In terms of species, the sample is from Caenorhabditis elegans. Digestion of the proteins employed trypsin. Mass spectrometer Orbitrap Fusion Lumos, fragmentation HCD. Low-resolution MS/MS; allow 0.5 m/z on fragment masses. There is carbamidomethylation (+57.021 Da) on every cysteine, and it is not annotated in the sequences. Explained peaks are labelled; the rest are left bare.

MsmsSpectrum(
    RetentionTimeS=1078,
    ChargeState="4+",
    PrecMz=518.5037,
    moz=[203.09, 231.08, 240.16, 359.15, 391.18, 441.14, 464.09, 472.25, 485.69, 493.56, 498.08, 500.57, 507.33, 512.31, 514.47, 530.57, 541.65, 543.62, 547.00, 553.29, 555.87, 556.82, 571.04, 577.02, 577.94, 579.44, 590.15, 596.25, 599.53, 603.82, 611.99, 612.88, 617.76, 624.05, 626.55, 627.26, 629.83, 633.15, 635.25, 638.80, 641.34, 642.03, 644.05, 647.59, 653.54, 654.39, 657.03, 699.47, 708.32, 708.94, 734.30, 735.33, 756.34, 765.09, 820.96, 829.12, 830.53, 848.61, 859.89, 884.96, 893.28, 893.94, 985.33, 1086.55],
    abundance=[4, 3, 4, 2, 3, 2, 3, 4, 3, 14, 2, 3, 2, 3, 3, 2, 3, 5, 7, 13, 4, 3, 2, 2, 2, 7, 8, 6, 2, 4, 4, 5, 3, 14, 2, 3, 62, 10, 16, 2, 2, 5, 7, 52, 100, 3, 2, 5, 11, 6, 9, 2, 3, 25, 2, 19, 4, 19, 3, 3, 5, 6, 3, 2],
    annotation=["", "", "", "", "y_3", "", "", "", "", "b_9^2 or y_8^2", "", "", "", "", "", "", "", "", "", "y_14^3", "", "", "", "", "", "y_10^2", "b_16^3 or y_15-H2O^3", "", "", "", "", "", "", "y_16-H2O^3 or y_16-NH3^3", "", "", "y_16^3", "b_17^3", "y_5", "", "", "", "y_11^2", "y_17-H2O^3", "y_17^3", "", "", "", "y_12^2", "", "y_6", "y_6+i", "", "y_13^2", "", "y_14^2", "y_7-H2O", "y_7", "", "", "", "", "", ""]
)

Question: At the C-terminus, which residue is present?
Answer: R (arginine).

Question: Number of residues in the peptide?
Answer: Residues: 18.

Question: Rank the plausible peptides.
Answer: IATEKLEEATHNVDESER [firm]

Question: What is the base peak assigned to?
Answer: m/z 653.54: y_17^3, the last 17 residues (ATEKLEEATHNVDESER), charge 3+.

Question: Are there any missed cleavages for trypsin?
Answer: 1, C-terminal to K5.

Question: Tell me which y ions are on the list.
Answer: y3, y5, y6, y7, y10, y11, y12, y13, y14, y16 and y17.

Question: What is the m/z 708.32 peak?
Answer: Peak at m/z 708.32, assigned y_12^2: the last 12 residues (EEATHNVDESER), charge 2+.